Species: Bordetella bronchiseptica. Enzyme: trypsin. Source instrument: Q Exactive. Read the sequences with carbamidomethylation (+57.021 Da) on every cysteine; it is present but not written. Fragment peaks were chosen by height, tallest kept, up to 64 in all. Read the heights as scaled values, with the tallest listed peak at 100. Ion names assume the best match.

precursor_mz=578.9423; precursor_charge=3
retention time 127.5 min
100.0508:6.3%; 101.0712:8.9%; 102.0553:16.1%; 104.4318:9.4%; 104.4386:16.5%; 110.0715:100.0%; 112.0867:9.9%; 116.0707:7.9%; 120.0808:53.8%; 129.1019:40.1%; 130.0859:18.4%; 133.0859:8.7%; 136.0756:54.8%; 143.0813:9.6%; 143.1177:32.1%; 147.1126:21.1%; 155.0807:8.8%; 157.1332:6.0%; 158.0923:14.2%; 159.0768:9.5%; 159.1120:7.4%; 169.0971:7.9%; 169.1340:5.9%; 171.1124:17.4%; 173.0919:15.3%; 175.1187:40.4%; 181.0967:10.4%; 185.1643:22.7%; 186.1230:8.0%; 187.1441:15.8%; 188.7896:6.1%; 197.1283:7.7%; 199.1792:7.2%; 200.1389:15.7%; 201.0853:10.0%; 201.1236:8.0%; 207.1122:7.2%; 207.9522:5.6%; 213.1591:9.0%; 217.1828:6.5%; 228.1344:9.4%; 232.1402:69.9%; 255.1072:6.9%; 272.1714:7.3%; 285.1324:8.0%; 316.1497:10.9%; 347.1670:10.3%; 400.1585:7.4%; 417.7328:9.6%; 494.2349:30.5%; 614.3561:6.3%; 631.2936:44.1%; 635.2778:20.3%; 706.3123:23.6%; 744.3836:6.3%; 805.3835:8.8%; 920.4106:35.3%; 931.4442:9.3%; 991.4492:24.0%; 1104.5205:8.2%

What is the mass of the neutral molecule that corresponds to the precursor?
That works out to 1733.805 Da: (m/z − 1.00728) × 3.

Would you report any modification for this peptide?
No reportable modification.

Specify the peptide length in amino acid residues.
15 residues in total.

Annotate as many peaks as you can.
175.1187: y1 +R; 232.1402: y2 +G; 347.1670: y3 +D; 494.2349: y4 +F; 631.2936: y5 +H; 316.1497: y5 2+; 744.3836: y6 +I; 635.2778: b5; 706.3123: b6 +A; 805.3835: b7 +V; 920.4106: b8 +D; 991.4492: b9 +A; 158.0923: y1-NH3; 255.1072: b2-NH3; 143.1177: int AV-CO; 171.1124: int AV; 173.0919: int EA-CO; 201.0853: int EA; 285.1324: int HF; 400.1585: int HFD; 102.0553: immonium E; 110.0715: immonium H; 112.0867: immonium R-NH3; 120.0808: immonium F; 136.0756: immonium Y

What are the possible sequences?
DRAYEAVDAIHFDGR (99%)

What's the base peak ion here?
Peak m/z 110.0715 -> immonium H: the immonium ion of histidine.

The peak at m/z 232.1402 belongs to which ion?
m/z 232.1402 is assigned as y2, that is, the last 2 residues (GR), charge 1+.

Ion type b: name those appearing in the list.
b5, b6, b7, b8 and b9.

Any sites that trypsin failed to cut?
n = 1; after R2.